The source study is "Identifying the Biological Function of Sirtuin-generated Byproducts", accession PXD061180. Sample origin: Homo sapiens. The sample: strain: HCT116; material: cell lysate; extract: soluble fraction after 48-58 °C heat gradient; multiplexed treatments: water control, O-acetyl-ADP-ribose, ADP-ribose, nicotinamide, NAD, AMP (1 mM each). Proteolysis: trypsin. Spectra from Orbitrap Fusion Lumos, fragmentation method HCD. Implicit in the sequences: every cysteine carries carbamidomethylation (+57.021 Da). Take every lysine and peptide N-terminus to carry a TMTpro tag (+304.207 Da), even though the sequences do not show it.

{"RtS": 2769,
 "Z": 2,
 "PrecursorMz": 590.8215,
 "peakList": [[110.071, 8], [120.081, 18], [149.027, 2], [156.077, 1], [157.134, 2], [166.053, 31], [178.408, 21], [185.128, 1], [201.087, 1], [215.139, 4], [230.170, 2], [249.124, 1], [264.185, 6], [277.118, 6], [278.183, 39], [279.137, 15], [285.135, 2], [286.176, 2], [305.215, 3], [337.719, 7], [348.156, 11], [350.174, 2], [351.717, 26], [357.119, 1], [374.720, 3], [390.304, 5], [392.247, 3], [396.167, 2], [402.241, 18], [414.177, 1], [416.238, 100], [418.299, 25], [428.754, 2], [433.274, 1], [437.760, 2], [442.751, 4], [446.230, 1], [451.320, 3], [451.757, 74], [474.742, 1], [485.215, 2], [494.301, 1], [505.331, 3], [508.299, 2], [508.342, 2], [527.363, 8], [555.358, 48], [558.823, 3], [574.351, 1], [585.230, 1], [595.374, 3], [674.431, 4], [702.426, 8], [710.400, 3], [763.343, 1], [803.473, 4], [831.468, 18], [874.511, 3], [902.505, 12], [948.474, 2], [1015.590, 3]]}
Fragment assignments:
immonium H	110.07
immonium F	120.08
AL-CO internal	157.13
y1	166.05
AL internal	185.13
EA internal	201.09
y2-CH4SO	215.14
FE-CO internal	249.12
FE internal	277.12
y2	279.14
HF internal	285.14
y3-CH4SO	286.18
whole tag	305.22
FEA internal	348.16
y3	350.17
a1	390.30
HFE-H2O internal	396.17
HFE internal	414.18
b4++	416.24
b1	418.30
b5-H2O++	442.75
b5++	451.76
HFEA internal	485.22
b6++	508.30
a2	527.36
b2	555.36
precursor-CH4SO++	558.82
a3	674.43
b3	702.43
y6	763.34
a4	803.47
b4	831.47
a5	874.51
b5	902.51
b6	1015.59
First choice: LHFEALM[Oxidation] (99%)
Modifications: oxidation on M7 | Calculated monoisotopic mass: 1179.6283 Da | Explained intensity: 74% | Backbone bonds with an ion: 6 of 6 | Protein match: Deoxyguanosine kinase, mitochondrial (DGUOK, Q16854) | Protein's organism: Homo sapiens | Residues whose order the peaks leave open: none